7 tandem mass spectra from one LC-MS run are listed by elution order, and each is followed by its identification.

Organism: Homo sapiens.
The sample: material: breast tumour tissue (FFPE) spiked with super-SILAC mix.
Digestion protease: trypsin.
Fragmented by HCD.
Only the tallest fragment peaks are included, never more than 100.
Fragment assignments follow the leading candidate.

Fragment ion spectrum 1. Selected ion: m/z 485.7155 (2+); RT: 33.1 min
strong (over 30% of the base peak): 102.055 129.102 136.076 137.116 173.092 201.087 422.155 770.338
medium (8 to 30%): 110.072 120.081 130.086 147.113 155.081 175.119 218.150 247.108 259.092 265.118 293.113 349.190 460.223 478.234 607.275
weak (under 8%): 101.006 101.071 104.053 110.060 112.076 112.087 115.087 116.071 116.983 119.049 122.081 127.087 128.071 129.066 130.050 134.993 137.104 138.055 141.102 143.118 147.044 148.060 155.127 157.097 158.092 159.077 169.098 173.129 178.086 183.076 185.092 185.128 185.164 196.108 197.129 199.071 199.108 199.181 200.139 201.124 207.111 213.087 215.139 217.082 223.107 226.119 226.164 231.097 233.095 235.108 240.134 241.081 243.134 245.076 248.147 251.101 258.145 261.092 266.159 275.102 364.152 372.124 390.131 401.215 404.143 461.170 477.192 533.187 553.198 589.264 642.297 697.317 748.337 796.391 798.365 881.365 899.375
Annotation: y(1) +K 147.113, y(2) +A 218.150, y(3) +M 349.190, y(4) +E 478.234, y(5) +E 607.275, y(6) +Y 770.338, y(7) +Q(deam) 899.375, b(2) +AQ(deam) 201.087, b(3) +Y 364.152, y(1)-H2O 129.102, y(1)-NH3 130.086, y(2)-H2O 200.139, y(2)-NH3 201.124, y(4)-H2O 460.223, y(5)-H2O 589.264, y(7)-H2O 881.365, b(2)-H2O 183.076, a(2) 173.092, internal EE-CO 231.097, internal EM-CO 233.095, internal EE-H2O 241.081, internal EE 259.092, internal EM 261.092, internal Q(deam)Y-CO 265.118, internal Q(deam)Y 293.113, internal EEM-H2O 372.124, internal EEM 390.131, internal Q(deam)YE-H2O 404.143, internal Q(deam)YE 422.155, internal EEMA 461.170, internal YEEM 553.198, Imm-E 102.055, Imm-M 104.053, Imm-Y 136.076
Assignment: AQ(deam)YEEMAK
Match confidence: 99%

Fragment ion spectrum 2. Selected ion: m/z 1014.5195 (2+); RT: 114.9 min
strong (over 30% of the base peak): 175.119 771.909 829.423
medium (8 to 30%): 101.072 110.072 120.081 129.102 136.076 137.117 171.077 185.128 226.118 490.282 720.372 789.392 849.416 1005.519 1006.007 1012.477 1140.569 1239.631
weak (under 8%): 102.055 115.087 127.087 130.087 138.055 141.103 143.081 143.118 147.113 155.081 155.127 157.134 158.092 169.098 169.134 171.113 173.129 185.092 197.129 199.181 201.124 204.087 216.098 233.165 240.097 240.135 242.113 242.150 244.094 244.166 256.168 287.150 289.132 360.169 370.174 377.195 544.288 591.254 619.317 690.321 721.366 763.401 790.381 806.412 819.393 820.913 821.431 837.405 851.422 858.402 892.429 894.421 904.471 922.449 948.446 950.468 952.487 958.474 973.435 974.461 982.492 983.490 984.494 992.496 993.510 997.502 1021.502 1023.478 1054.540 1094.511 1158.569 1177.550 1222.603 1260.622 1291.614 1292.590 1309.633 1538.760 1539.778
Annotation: y(1) +R 175.119, y(3) +AM 377.195, y(4) +L 490.282, y(5) +E 619.317, y(6) +T 720.372, y(7) +E 849.416, y(8) +Y 1012.477, y(9) +K 1140.569, y(10) +V 1239.631, y(12)^2+ +FR 771.909, y(13)^2+ +D 829.423, y(15)^2+ +AD 922.449, b(2) +LA 185.128, b(3) +A 256.168, b(7) 789.392, b(13) 1538.760, y(1)-NH3 158.092, y(2)-NH3 289.132, y(3)-NH3 360.169, y(10)-NH3 1222.603, y(12)-NH3^2+ 763.401, y(13)-NH3^2+ 820.913, b(11)-NH3 1291.614, a(2) 157.134, p-H2O^2+ 1005.519, p-NH3^2+ 1006.007, internal AA-CO 115.087, internal AA 143.081, Imm-E 102.055, Imm-F 120.081, Imm-Y 136.076
Assignment: LAADDFRVKYETELAMR
Match confidence: 99%

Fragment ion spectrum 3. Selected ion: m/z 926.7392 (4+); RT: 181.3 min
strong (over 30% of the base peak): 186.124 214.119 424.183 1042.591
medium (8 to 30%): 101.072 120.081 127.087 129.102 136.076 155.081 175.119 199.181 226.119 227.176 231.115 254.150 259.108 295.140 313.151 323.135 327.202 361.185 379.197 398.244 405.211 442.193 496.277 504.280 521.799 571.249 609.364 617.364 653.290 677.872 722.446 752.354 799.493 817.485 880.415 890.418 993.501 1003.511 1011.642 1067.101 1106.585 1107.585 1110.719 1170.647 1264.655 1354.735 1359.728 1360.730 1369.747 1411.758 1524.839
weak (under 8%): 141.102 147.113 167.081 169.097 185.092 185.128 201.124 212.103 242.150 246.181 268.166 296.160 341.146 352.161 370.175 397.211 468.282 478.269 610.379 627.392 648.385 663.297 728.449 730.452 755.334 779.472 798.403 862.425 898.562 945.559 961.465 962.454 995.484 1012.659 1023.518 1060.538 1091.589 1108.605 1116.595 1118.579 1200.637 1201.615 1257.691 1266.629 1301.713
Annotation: y(1) +R 175.119, y(3) +TE 405.211, y(4) +V 504.280, y(5) +I 617.364, y(6) +L 730.452, y(7) +S 817.485, y(9) +PQ 1042.591, y(9)^2+ 521.799, y(10) +Q 1170.647, y(11) +S 1257.691, y(12) +P 1354.735, y(12)^2+ 677.872, y(13) +G 1411.758, y(14) +L 1524.839, y(20)^2+ 1067.101, b(2) +NV 214.119, b(3) +I 327.202, b(4) +A 398.244, b(8)-H2O 798.403, b(9)-H2O 961.465, b(9)-NH3 962.454, b(10)-H2O 1060.538, a(2) 186.124, internal LGP 268.166, internal PSQ-H2O 295.140, internal PPT 296.160, internal PSQ 313.151, internal GPSQ 370.175, internal PPTT 397.211, internal PPTTV 496.277, internal PPTTVI 609.364, Imm-Q 101.072, Imm-Y 136.076
Assignment: NVIATETSYVTGSTM(ox)PPTTVILGPSQPQSLIVTER
Match confidence: 90%

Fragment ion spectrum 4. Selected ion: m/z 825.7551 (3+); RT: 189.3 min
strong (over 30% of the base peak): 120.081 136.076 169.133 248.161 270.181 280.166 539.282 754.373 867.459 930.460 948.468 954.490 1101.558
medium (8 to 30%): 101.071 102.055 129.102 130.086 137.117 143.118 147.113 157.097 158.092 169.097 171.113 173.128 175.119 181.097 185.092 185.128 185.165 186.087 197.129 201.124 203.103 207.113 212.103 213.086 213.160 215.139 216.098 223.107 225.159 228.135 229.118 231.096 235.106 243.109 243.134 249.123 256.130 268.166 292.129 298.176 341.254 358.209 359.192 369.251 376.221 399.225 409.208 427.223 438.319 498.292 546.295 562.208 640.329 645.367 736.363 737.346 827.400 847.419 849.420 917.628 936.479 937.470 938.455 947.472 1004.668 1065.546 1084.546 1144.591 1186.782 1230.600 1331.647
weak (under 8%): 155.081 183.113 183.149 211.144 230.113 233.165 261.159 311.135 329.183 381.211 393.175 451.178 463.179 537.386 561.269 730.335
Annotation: y(1) +K 147.113, y(2) +T 248.161, y(3) +Q 376.221, y(4) +Y 539.282, y(5) +T 640.329, y(6) +N 754.373, y(7) +L 867.459, y(8) +S 954.490, y(9) +F 1101.558, y(10) +E 1230.600, y(11) +T 1331.647, b(2) +VG 157.097, b(3) +L 270.181, b(4) +V 369.251, b(5) +Q(deam) 498.292, b(6) +F 645.367, b(8) +SD 847.419, b(9) +T 948.468, b(11) +PV 1144.591, y(1)-NH3 130.086, y(3)-H2O 358.209, y(3)-NH3 359.192, y(6)-H2O 736.363, y(6)-NH3 737.346, y(8)-H2O 936.479, y(8)-NH3 937.470, b(9)-H2O 930.460, a(2) 129.102, a(4) 341.254, internal GL-CO 143.118, internal PV-CO 169.133, internal GL 171.113, internal VT-CO 173.128, internal VT-H2O 183.113, internal LV-CO 185.165, internal PV 197.129, internal VT 201.124, internal TE-CO 203.103, internal FS-CO 207.113, internal QT-H2O 212.103, internal TE-H2O 213.086, internal LV 213.160, internal NT 216.098, internal LN 228.135, internal VQ(deam) 229.118, internal QT 230.113, internal TE 231.096, internal FS 235.106, internal TPV-H2O 280.166, internal YQ 292.129, internal TPV 298.176, internal LNT 329.183, internal TYQ 393.175, internal GLVQ(deam) 399.225, Imm-Q 101.071, Imm-E 102.055, Imm-F 120.081, Imm-Y 136.076
Assignment: VGLVQ(deam)FSDTPVTEFSLNTYQTK
Match confidence: 99%

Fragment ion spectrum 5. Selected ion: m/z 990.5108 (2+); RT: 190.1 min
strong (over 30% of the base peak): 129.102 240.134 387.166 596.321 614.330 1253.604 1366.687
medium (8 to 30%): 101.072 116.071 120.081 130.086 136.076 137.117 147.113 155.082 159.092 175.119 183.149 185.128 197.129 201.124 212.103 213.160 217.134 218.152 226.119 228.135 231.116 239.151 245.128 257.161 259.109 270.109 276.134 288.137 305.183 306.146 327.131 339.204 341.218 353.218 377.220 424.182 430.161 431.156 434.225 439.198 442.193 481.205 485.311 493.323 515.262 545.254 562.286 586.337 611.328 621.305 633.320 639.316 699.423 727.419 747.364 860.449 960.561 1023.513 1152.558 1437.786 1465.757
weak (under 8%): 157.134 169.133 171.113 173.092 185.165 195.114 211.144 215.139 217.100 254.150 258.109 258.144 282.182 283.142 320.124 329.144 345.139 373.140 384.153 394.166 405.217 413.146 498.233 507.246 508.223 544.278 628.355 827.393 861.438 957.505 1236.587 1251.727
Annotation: y(1) +K 147.113, y(2) +A 218.152, y(3) +S 305.183, y(4) +E 434.225, y(5) +Q 562.286, y(6) +A 633.320, y(7) +N 747.364, y(8) +L 860.449, y(9) +Y 1023.513, y(10) +E 1152.558, y(11) +T 1253.604, y(12) +I 1366.687, y(13) +V 1465.757, b(2) +(pyro)-QF 259.109, b(3) +Q 387.166, b(4) +K 515.262, b(5) +V 614.330, b(6) +I 727.419, b(8) +TE 957.505, y(1)-H2O 129.102, y(1)-NH3 130.086, y(2)-NH3 201.124, y(5)-H2O 544.278, y(5)-NH3 545.254, y(11)-NH3 1236.587, b(4)-NH3 498.233, b(5)-H2O 596.321, a(2) 231.116, a(5) 586.337, a(6) 699.423, internal VI-CO 185.165, internal IT-H2O 197.129, internal VI 213.160, internal IT 215.139, internal LN 228.135, internal QK 257.161, internal QE 258.109, internal FQ 276.134, internal QES-H2O 327.131, internal AQE 329.144, internal QES 345.139, internal ITEY 507.246, Imm-Q 101.072, Imm-F 120.081, Imm-Y 136.076
Assignment: (pyro)-QFQKVITEYLNAQESAK
Match confidence: 99%

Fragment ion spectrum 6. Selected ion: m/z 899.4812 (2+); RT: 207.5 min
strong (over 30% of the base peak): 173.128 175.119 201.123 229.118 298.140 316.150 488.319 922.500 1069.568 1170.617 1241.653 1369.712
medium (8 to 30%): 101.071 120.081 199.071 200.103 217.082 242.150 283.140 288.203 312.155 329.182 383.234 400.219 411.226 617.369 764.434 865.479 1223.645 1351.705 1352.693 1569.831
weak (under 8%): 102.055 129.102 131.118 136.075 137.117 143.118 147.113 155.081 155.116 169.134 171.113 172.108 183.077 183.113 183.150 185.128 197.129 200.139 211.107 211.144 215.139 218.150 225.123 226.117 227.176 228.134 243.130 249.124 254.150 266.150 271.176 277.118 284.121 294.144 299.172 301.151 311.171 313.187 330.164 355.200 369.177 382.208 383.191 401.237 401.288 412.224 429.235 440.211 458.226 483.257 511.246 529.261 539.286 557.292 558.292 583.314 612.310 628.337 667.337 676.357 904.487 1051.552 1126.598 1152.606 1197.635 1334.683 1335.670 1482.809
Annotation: y(1) +R 175.119, y(2) +L 288.203, y(3) +I 401.288, y(4) +S 488.319, y(5) +E 617.369, y(6) +F 764.434, y(7) +T 865.479, y(8) +G 922.500, y(9) +F 1069.568, y(10) +T 1170.617, y(11) +A 1241.653, y(12) +Q 1369.712, y(13) +L 1482.809, y(14) +S 1569.831, b(2) +VQ(deam) 229.118, b(3) +S 316.150, b(4) +L 429.235, b(5) +Q 557.292, b(6) +A 628.337, y(2)-NH3 271.176, y(8)-H2O 904.487, y(9)-H2O 1051.552, y(10)-H2O 1152.606, y(11)-H2O 1223.645, y(12)-H2O 1351.705, y(12)-NH3 1352.693, y(12)-H2O^2+ 676.357, b(2)-H2O 211.107, b(3)-H2O 298.140, b(4)-H2O 411.226, b(5)-H2O 539.286, a(2) 201.123, a(4) 401.237, internal QA-CO 172.108, internal Q(deam)S-H2O 199.071, internal QA 200.103, internal Q(deam)S 217.082, internal IL 227.176, internal LQ 242.150, internal TF 249.124, internal FE 277.118, internal QAT-H2O 283.140, internal QAT 301.151, internal SLQ-H2O 311.171, internal Q(deam)SL-H2O 312.155, internal LQA 313.187, internal SLQ 329.182, internal Q(deam)SL 330.164, internal SLQA 400.219, internal Q(deam)SLQ 458.226, Imm-Q 101.071, Imm-E 102.055, Imm-F 120.081
Assignment: VQ(deam)SLQATFGTFESILR
Match confidence: 99%

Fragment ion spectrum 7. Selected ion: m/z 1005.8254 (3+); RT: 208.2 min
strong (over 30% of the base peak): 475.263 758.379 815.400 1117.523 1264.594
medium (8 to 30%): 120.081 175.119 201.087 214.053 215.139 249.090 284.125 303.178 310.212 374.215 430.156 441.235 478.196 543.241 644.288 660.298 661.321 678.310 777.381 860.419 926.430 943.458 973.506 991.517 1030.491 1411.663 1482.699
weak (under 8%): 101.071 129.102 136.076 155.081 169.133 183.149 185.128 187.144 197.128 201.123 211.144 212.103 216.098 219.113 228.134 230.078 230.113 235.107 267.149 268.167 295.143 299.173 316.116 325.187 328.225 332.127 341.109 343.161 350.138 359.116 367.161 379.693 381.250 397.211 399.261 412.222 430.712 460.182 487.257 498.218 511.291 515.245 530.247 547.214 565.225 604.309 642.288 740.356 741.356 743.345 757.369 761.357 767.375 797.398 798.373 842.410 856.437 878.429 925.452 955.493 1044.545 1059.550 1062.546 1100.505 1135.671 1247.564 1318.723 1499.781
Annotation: y(1) +R 175.119, y(2) +Q 303.178, y(3) +A 374.215, y(4) +T 475.263, y(5) +E 604.309, y(6) +G 661.321, y(7) +P 758.379, y(7)^2+ 379.693, y(8) +G 815.400, y(9) +Q 943.458, y(10) +S 1030.491, y(11) +S 1117.523, y(12) +F 1264.594, y(13) +F 1411.663, y(14) +A 1482.699, b(2) +TM(ox) 249.090, b(3) +T 350.138, b(4) +Q 478.196, b(5) +S 565.225, b(6) +L 678.310, b(7) +V 777.381, b(8) +T 878.429, b(9) +L 991.517, b(10) +A 1062.546, y(7)-NH3 741.356, y(8)-NH3 798.373, y(9)-H2O 925.452, y(9)-NH3 926.430, y(11)-NH3 1100.505, y(12)-NH3 1247.564, b(3)-H2O 332.127, b(4)-H2O 460.182, b(5)-H2O 547.214, b(6)-H2O 660.298, b(8)-H2O 860.419, b(9)-H2O 973.506, b(10)-H2O 1044.545, internal GP 155.081, internal LA 185.128, internal TL-CO 187.144, internal TL-H2O 197.128, internal AE 201.087, internal SL 201.123, internal GPG 212.103, internal TL 215.139, internal QS 216.098, internal AF 219.113, internal NI 228.134, internal DN 230.078, internal TQ 230.113, internal FS 235.107, internal FF-CO 267.149, internal PGE 284.125, internal FF 295.143, internal NIA 299.173, internal AED 316.116, internal DNI 343.161, internal AEDN 430.156, Imm-Q 101.071, Imm-F 120.081
Assignment: TM(ox)TQSLVTLAEDNIAFFSSQGPGETAQR
Match confidence: 99%